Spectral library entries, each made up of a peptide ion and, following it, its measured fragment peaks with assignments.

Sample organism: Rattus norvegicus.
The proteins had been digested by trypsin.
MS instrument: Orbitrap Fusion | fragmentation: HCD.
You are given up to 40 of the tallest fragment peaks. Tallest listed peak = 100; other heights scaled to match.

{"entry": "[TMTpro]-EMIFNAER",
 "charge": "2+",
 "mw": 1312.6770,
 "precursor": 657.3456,
 "mz": [120.081, 158.092, 173.498, 175.119, 230.170, 233.180, 262.118, 269.124, 287.135, 304.161, 305.214, 375.199, 388.287, 406.262, 434.257, 451.319, 472.215, 489.241, 565.297, 636.310, 662.367, 663.370, 678.381, 749.396, 825.449, 880.434, 939.492, 1084.519, 1136.524, 1139.534, 1140.541, 1141.541, 1152.547, 1152.663, 1153.546, 1156.557, 1157.561, 1157.680, 1158.564, 1158.684],
 "intensity": [20, 19, 19, 100, 29, 11, 15, 11, 7, 9, 27, 13, 8, 11, 38, 35, 16, 8, 42, 14, 7, 8, 46, 10, 15, 27, 9, 12, 10, 7, 11, 16, 30, 7, 70, 38, 54, 8, 91, 10],
 "ann": ["immonium F", "y1-17", "", "y1", "", "", "FN internal", "", "y2-17", "y2", "intact tag", "y3", "", "a1", "b1", "", "y4-17", "y4", "b2", "y5", "", "", "b3", "y6", "b4", "y7", "b5", "", "", "", "", "", "", "", "", "", "", "", "", ""]}
Confidence: secure, 99%